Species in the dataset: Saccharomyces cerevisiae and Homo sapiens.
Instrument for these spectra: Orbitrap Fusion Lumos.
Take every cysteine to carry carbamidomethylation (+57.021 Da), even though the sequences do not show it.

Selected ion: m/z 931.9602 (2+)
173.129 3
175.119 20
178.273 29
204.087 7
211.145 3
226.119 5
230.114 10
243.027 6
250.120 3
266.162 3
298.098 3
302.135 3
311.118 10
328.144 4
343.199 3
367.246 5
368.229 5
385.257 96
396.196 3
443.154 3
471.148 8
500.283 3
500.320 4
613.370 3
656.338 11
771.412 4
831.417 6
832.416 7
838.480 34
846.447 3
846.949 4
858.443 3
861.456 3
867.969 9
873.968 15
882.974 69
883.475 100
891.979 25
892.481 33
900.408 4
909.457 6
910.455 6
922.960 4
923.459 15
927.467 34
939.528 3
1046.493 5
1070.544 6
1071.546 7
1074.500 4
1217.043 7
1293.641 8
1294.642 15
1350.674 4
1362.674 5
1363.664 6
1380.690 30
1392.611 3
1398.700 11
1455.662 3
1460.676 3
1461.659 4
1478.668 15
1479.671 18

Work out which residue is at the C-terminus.
Arginine, R.

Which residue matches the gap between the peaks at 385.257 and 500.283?
Gap of 115.026 observed, consistent with residue mass 115.027 for aspartate (D).

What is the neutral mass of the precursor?
1861.906 Da, calculated as (m/z − 1.00728) × 2.

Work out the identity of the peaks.
175.119: y1 +R, 385.257: y3 +PL, 500.283: y4 +D, 613.370: y5 +L, 838.480: y7 +PQ, 230.114: b2 +TQ, 343.199: b3 +L, 771.412: b7, 858.443: b8 +S, 1478.668: b13, 367.246: y3-H2O, 368.229: y3-NH3, 1074.500: y9-H2O, 927.467: b9-H3PO4, 1380.690: b13-H3PO4, 882.974: p-H3PO4^2, 922.960: p-H2O^2, 211.145: internal PL, 226.119: internal PQ, 883.475: p-H3PO4^2+i, 1479.671: b13+i

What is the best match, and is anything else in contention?
#1 TQLSQGRSS[+79.9663]PQLDPLR	98%

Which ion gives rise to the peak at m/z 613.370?
The peak at m/z 613.370 comes from y5, that is, the last 5 residues (LDPLR), charge 1+.

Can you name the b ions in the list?
b2, b3, b7, b8 and b13.

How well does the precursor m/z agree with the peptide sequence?
Calc. m/z 931.9596, error +0.6 ppm.

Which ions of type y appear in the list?
y1, y3, y4, y5 and y7.